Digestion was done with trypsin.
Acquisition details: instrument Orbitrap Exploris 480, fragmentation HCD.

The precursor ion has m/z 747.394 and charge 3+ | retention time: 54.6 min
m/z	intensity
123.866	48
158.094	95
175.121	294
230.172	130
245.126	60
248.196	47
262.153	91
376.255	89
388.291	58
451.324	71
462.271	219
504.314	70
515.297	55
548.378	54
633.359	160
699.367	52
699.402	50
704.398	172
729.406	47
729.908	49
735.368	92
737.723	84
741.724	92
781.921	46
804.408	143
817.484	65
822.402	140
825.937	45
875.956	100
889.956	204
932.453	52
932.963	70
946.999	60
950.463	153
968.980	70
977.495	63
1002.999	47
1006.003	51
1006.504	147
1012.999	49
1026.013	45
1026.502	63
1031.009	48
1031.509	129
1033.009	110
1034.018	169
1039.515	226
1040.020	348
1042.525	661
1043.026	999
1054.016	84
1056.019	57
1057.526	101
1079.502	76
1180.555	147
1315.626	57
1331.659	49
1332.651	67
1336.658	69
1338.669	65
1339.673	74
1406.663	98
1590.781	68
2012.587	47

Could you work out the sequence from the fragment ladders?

With a charge of 3+, the precursor at m/z 747.394 amounts to 2239.160 Da as a neutral molecule.

y ladder as read from the C-terminus, with water plus a proton (19.018) as the base:
y1 175.121: +156.103 = R
y2 262.153: +87.032 = S
y4 462.271: +200.118 = a gap that fits L/I + S, or T + V (order open)
y ion 735.368: +273.097 = a gap that fits S + W (order open)
y ion 822.402: +87.034 = S
y ion 950.463: +128.061 = Q
y ion 1079.502: +129.039 = E
y ion 1180.555: +101.053 = T
y ion 1336.658: +156.103 = R
Whole peptide (MH+) minus the last y ion: 903.51 = a stretch of undetermined residues

b series, read from the N-terminus, beginning at a proton (1.007):
b1 376.255: +375.248 = A with the terminal +304.21
b2 504.314: +128.059 = Q
b3 633.359: +129.045 = E
b4 704.398: +71.039 = A
b5 817.484: +113.086 = L/I

The complement of y 1336.658 lies 87.03 from b 817.484: S

That gives (+304.21)-AQEALSRTEQS<gap 273.097><gap 200.118>SR; these steps do not settle the rest. Read L as L or I.

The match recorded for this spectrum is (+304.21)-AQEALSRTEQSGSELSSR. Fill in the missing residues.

273.097: GSE, 273.096 by calculation
200.118: LS, 200.116 by calculation
Its calculated mass is 2239.137 Da, and the precursor gives 2239.160.

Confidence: 0.99
What each peak is: 158.094: y(1)-NH3, 175.121: y(1), 245.126: y(2)-NH3, 262.153: y(2), 376.255: b(1), 462.271: y(4), 504.314: b(2), 633.359: b(3), 704.398: b(4), 735.368: y(7), 741.724: precursor-NH3³⁺, 781.921: b(12)²⁺, 804.408: y(15)²⁺, 817.484: b(5), 822.402: y(8), 889.956: b(14)²⁺, 932.453: y(9)-H2O, 932.963: y(17)²⁺, 950.463: y(9), 1079.502: y(10), 1180.555: y(11), 1336.658: y(12), 1406.663: y(13)-NH3, 1590.781: y(15)-NH3